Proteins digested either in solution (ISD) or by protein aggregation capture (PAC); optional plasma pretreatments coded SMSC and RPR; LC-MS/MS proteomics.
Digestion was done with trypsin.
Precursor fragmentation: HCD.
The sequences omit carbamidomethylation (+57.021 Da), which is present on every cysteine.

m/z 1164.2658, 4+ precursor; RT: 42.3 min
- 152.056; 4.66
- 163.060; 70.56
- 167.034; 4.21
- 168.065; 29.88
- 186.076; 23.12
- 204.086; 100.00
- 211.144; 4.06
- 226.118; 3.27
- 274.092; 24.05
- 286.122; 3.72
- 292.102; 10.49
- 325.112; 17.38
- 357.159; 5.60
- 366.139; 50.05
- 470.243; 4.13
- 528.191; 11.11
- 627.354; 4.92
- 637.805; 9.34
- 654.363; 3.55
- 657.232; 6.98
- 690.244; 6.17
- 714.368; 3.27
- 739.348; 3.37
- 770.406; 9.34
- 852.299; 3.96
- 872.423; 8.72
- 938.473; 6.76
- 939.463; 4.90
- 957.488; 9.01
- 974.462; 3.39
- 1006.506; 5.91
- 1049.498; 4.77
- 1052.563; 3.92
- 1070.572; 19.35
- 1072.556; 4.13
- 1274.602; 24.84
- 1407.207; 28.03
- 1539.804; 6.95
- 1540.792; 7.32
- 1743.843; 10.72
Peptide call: unidentified